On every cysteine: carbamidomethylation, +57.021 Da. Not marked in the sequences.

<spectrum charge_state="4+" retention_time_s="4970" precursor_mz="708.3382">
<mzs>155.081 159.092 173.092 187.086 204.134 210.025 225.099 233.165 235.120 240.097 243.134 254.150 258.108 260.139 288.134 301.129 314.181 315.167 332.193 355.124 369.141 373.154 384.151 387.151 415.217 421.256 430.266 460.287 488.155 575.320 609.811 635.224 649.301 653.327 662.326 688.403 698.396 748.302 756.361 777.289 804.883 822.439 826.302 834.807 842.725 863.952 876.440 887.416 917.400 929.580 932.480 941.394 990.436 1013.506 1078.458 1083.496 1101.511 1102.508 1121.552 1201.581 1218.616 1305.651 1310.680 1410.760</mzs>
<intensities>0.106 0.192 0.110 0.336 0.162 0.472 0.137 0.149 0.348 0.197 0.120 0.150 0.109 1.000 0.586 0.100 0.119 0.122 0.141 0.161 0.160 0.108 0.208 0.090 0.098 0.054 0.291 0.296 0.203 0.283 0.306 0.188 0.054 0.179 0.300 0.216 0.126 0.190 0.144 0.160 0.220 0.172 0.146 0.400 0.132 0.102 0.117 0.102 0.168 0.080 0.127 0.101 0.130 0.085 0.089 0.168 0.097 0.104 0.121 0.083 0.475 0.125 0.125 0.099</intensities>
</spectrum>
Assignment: TWEQEMYHGLIHSPGNDFIDKQGK (highly likely, 90%)
Modifications: none | Calculated mass: 2829.3181 Da | Matched intensity: 43% | Bond coverage: 10 of 23 | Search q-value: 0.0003 | Protein match: ferroxidase (cp, A0A1S3KL83)
Peaks accounted for: 159.092 [Imm-W] | 204.134 [y2] | 260.139 [a2] | 288.134 [b2] | 314.181 [y3-H2O] | 315.167 [y3-NH3] | 332.193 [y3] | 369.141 [int(EQE-H2O)] | 384.151 [int(PGND)] | 387.151 [int(EQE)] | 421.256 [int(HGLI)] | 460.287 [y4] | 575.320 [y5] | 609.811 [y11++] | 653.327 [y12++] | 688.403 [y6] | 932.480 [y8-H2O] | 1013.506 [y18++] | 1121.552 [y10] | 1201.581 [y11-NH3] | 1218.616 [y11] | 1305.651 [y12]

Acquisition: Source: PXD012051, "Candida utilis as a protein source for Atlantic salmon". Material from Salmo salar was analysed. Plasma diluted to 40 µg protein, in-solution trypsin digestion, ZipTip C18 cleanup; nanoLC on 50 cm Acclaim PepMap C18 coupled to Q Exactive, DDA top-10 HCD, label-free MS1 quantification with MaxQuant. Protein digestion was performed with trypsin. Spectrometer: Q Exactive.